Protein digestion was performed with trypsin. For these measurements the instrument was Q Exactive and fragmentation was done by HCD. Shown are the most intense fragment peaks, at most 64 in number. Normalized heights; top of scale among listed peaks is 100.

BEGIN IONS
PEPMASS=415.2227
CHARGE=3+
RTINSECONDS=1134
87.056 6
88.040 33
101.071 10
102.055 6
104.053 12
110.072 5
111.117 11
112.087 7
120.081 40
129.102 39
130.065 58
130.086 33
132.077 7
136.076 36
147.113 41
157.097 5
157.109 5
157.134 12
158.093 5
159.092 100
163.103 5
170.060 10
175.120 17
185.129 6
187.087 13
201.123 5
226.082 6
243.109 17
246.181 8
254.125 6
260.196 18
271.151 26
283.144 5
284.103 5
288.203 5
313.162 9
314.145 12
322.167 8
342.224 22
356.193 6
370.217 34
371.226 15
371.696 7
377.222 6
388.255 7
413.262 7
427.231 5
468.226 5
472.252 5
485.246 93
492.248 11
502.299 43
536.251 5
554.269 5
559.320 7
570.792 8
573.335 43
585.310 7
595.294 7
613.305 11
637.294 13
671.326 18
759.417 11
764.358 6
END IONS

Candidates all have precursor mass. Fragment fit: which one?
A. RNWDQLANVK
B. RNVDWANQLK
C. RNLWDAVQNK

The peptide is RNVDWANQLK (B).

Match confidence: very high
Fragment assignments:
mz,ion
87.056,Imm-N
88.040,Imm-D
101.071,Imm-Q
112.087,Imm-R-NH3
129.102,y(1)-H2O
130.086,y(1)-NH3
147.113,y(1)
159.092,Imm-W
243.109,internal NQ
254.125,b(2)-NH3
260.196,y(2)
271.151,b(2)
314.145,internal ANQ
342.224,a(3)
356.193,internal NQL
370.217,b(3)
371.226,y(3)-NH3
371.696,y(6)-NH3++
388.255,y(3)
427.231,internal ANQL
485.246,b(4)
502.299,y(4)
573.335,y(5)
671.326,b(5)
759.417,y(6)